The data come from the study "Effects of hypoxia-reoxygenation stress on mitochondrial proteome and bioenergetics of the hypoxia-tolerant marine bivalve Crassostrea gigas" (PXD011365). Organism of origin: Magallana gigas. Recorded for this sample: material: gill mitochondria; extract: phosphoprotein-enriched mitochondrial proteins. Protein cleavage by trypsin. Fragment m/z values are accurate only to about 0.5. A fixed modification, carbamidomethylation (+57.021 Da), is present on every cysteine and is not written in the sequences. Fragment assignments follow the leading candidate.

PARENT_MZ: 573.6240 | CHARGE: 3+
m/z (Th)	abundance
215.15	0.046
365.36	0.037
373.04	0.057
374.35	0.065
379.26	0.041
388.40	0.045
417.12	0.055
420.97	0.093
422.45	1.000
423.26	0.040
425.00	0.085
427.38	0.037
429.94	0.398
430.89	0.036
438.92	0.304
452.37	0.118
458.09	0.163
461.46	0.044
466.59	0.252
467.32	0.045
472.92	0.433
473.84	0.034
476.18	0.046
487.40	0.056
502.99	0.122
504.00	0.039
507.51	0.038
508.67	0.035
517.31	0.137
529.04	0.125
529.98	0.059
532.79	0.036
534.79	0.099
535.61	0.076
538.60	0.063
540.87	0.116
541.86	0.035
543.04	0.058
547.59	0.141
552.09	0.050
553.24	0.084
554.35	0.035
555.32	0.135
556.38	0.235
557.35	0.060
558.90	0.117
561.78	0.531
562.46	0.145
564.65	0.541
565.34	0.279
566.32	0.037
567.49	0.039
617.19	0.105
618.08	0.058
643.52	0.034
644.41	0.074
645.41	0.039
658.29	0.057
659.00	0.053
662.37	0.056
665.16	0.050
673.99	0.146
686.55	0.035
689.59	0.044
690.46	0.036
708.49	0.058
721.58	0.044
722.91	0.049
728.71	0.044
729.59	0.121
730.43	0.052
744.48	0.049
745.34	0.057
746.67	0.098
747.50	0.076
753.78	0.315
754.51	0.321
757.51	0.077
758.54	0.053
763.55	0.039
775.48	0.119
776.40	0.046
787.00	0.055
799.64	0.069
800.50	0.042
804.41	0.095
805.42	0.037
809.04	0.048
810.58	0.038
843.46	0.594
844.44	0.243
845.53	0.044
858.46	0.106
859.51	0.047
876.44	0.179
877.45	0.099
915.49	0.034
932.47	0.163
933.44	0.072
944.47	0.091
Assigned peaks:
617.19 → y_5
843.46 → y_7
422.45 → y_7 2+
944.47 → y_8
472.92 → y_8 2+
458.09 → b_4
662.37 → b_6
775.48 → b_7
876.44 → b_8
438.92 → b_8 2+
858.46 → b_8-H2O
429.94 → b_8-H2O 2+
776.40 → b_7 M+1
844.44 → y_7 M+1
859.51 → b_8-H2O M+1
877.45 → b_8 M+1
Putative IDs:
1. EKEAGFITPENVEQK - secure, 99%
Modified residues: none | Monoisotopic mass: 1717.8523 Da | Error: -1.2 ppm | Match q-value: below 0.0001 | Residues the ladder does not order: E1-A4, G5-F6, P9-E10, N11-K15